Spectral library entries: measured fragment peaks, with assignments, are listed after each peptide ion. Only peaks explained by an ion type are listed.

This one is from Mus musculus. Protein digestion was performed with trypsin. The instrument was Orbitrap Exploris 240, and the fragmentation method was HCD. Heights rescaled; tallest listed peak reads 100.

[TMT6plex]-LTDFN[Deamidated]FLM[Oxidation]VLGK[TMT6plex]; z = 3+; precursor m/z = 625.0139
120.079 : 56% [Imm-F]; 230.167 : 13% [cleaved tag]; 376.270 : 10% [y1]
433.291 : 55% [y2]; 546.373 : 49% [y3]; 559.321 : 28% [b3]
645.440 : 20% [y4]; 706.386 : 12% [b4]; 728.478 : 14% [y5-64]
821.411 : 100% [b5]; 940.481 : 11% [a6]; 968.474 : 45% [b6]
1081.559 : 18% [b7]
Confidence: 98%

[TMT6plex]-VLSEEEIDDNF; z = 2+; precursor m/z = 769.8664
120.079 : 40% [Imm-F]; 166.084 : 7% [y1]; 201.120 : 3% [int. LS]
203.063 : 7% [int. DD-28]; 217.079 : 3% [int. SE]; 229.115 : 6% [int. ID]
230.074 : 4% [int. DN]; 230.166 : 24% [cleaved tag]; 231.058 : 13% [int. DD]
241.078 : 5% [int. EE-18]; 259.088 : 5% [int. EE]; 263.099 : 6% [y2-17]
280.125 : 4% [y2]; 301.239 : 10% [a1]; 329.233 : 28% [b1]
344.139 : 3% [int. IDD]; 345.098 : 3% [int. DDN]; 414.322 : 4% [a2]
442.316 : 26% [b2]; 511.336 : 6% [b3-18]; 529.346 : 22% [b3]
630.393 : 12% [a4]; 640.378 : 7% [b4-18]; 658.387 : 45% [b4]
759.432 : 19% [a5]; 787.426 : 78% [b5]; 888.472 : 26% [a6]
898.458 : 9% [b6-18]; 916.467 : 100% [b6]; 1001.555 : 3% [a7]
1011.539 : 2% [b7-18]; 1029.550 : 6% [b7]; 1144.573 : 7% [b8]
1259.599 : 7% [b9]
Confidence: 99%

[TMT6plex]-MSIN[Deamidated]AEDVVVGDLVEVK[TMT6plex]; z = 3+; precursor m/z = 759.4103
183.110 : 7% [int. SI-18]; 201.120 : 9% [int. SI]; 230.166 : 38% [cleaved tag]
245.073 : 9% [int. ED]; 272.120 : 7% [int. VGD]; 376.270 : 62% [y1]
431.134 : 10% [int. N[Deamidated]AED]; 475.336 : 30% [y2]; 543.308 : 8% [b3-18]
561.318 : 31% [b3]; 604.378 : 42% [y3]; 676.341 : 31% [b4]
703.442 : 33% [y4]; 747.376 : 18% [b5]; 876.417 : 13% [b6]
931.551 : 7% [y6]; 988.571 : 17% [y7]; 991.442 : 100% [b7]
1090.511 : 31% [b8]; 1189.581 : 14% [b9]
Confidence: 99%